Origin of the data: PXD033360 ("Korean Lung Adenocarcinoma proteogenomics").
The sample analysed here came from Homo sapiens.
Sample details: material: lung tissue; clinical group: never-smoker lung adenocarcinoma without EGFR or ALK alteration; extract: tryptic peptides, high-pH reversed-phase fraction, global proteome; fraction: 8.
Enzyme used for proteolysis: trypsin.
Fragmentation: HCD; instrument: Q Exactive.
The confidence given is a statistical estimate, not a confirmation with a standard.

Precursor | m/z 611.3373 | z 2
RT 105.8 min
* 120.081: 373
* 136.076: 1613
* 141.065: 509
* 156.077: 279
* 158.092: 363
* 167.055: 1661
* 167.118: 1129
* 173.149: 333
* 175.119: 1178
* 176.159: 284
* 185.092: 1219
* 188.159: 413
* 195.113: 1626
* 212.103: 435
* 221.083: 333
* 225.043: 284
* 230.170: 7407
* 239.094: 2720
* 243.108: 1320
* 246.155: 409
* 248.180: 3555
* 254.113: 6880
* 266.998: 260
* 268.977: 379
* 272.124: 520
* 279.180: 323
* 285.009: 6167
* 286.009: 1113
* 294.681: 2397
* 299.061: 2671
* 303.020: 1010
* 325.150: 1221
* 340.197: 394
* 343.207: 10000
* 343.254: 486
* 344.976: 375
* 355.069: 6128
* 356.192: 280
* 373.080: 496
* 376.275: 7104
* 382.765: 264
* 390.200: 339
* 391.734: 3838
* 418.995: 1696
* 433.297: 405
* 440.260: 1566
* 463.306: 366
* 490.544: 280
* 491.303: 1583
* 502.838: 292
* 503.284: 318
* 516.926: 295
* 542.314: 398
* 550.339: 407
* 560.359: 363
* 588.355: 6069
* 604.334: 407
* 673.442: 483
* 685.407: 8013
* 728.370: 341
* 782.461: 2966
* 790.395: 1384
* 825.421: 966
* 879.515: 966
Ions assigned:
y1 376.28
y2 491.30
y3 588.36
y4 685.41
y5 782.46
y5++ 391.73
y6 879.52
y6++ 440.26
b2 185.09
b3 272.12
b3-H2O 254.11
b4-H2O 325.15
cleaved tag 230.17
Best candidate: (+42.01)-AASAPPPPDK(+229.16)
Match probability: 99%
Mods: acetylation on the N-terminus and a TMT 6/10/11-plex tag on K10 | Molecular formula: C52[13C]4H89N12[15N]O17 | Precursor error: -0.3 ppm | Share of listed intensity explained: 45% | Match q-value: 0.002 | Species: Homo sapiens | Order taken from the database: A1-A2